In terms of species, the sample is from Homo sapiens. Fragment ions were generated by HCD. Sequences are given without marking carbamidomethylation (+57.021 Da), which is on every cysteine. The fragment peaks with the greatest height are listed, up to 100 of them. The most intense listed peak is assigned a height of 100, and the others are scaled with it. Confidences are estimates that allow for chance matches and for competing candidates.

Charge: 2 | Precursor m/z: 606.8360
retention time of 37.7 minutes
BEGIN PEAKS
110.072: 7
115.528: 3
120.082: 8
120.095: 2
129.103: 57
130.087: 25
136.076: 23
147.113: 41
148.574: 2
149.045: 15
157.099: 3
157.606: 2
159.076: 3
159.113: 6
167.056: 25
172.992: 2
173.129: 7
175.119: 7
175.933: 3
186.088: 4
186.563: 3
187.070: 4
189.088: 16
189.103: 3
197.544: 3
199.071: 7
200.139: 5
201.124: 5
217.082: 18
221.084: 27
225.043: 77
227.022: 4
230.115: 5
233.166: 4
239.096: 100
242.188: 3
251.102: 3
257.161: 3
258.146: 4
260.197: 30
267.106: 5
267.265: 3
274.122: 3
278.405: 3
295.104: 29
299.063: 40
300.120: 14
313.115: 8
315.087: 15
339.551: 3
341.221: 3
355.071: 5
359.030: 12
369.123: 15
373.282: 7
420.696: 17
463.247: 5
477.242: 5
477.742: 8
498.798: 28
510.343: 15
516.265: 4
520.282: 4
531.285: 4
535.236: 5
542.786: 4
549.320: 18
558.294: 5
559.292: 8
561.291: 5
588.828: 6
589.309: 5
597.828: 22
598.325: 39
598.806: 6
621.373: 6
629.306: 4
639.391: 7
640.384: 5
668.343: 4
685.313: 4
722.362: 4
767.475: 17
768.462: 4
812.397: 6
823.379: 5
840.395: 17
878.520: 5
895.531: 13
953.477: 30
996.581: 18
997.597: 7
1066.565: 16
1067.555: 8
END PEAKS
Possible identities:
1) DTTQKEHLLK | 0.99
Molecular formula: C52H89N15O18; Precursor error: +5.3 ppm; Bonds covered: 9 of 9; From protein: WD repeat-containing protein 1 (WDR1, O75083); Residues: 86-95
Peak identities: H immonium (110.072), y1-H2O+ (129.103), y1-NH3+ (130.087), y1+ (147.113), a2+ (189.088), b2-H2O+ (199.071), b2+ (217.082), y2-H2O+ (242.188), y2+ (260.197), b3-H2O+ (300.120), y3+ (373.282), b7++ (420.696), b8++ (477.242), y8++ (498.798), y4+ (510.343), y9++ (549.320), precursor-H2O++ (597.828), precursor-NH3++ (598.325), y5-H2O+ (621.373), y5+ (639.391), b6-H2O+ (685.313), y6+ (767.475), a7+ (812.397), b7+ (840.395), y7-NH3+ (878.520), y7+ (895.531), b8+ (953.477), y8+ (996.581), b9+ (1066.565)